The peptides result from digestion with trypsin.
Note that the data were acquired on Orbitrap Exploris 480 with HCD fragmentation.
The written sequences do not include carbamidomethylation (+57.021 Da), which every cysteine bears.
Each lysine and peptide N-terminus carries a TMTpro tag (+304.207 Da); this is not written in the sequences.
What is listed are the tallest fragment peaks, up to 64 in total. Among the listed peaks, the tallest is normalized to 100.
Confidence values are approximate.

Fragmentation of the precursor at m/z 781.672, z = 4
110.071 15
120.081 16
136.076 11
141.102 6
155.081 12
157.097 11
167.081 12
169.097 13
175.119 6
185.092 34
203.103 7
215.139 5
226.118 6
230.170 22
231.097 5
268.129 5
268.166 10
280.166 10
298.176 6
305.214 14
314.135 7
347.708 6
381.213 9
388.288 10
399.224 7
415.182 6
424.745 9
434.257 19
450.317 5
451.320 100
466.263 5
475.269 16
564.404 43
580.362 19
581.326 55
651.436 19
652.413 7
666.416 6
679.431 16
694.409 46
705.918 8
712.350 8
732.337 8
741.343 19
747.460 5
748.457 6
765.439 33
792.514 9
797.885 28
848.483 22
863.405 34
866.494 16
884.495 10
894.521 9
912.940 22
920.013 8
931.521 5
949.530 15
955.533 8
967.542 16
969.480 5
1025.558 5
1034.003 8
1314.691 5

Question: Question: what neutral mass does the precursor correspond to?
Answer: The value is 3122.659 Da, the product of (m/z − 1.00728) and 4.

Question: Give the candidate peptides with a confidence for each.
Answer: EFIATTPSITTETISTTMENSLK (99%)

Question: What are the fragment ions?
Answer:
120.081	imm F
157.097	internal PS-CO
167.081	internal PS-H2O
185.092	internal PS
203.103	internal TT
215.139	internal IT
231.097	internal TE
280.166	internal PSI-H2O
298.176	internal PSI
305.214	whole tag
399.224	internal TPSI
434.257	b1
451.320	y1
564.404	y2
581.326	b2
651.436	y3
666.416	a3
694.409	b3
748.457	y4-NH3
765.439	b4
848.483	b5-H2O
866.494	b5
894.521	y5
949.530	b6-H2O
967.542	b6
1025.558	y6
1314.691	y9

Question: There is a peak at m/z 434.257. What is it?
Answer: The m/z 434.257 peak is b1, meaning the first residue (E), charge 1+.

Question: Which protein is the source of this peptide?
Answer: Band 4.1-like protein 1 (EPB41L1, Q9H4G0), residues 739 to 761.